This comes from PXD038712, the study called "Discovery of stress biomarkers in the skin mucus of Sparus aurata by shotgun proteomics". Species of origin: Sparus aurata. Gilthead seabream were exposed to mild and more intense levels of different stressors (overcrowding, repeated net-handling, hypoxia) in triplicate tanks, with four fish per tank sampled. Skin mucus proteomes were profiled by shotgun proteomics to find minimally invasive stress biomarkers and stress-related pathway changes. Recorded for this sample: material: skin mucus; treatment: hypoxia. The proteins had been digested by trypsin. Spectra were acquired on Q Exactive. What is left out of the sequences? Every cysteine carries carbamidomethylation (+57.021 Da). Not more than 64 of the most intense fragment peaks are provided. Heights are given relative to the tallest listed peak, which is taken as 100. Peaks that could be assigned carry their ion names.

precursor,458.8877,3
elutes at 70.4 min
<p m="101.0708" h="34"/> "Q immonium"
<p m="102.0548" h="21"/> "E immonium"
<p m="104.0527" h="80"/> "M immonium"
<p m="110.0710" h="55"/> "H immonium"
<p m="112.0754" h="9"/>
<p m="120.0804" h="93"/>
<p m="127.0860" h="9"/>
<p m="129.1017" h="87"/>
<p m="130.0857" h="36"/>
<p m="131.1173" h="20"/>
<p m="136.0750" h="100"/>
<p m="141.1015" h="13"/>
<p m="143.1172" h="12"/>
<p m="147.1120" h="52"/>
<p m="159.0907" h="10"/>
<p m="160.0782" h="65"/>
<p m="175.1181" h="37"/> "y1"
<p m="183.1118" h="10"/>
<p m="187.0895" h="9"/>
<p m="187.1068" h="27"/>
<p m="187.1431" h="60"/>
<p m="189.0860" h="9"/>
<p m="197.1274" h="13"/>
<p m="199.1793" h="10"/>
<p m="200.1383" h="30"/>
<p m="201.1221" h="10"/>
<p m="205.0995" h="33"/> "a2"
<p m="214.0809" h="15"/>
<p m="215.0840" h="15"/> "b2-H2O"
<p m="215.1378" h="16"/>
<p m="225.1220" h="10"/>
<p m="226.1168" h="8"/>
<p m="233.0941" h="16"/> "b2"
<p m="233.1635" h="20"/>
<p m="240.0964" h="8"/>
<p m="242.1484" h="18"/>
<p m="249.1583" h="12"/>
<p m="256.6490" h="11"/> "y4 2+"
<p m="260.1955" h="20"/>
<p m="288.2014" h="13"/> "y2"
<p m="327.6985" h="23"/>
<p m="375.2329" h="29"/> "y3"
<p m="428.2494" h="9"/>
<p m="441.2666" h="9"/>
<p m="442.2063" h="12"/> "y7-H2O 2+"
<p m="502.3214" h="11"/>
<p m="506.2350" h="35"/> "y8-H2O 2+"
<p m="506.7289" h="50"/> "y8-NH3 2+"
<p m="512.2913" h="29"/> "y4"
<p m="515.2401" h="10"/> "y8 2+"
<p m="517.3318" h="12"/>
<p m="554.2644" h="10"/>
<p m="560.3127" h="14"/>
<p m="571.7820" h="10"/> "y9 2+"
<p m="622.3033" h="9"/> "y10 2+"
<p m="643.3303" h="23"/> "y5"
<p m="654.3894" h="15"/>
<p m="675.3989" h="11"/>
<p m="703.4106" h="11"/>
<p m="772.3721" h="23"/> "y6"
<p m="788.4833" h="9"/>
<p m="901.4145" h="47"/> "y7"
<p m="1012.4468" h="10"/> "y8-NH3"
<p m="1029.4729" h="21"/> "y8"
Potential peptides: {"MTLQEEMHSLR": "99%"}
Mods: none
Precursor error: -1.4 ppm
Bonds covered: 10 of 10
Organism: Sparus aurata
Neutral mass: 1373.641 Da
Order taken from the database: none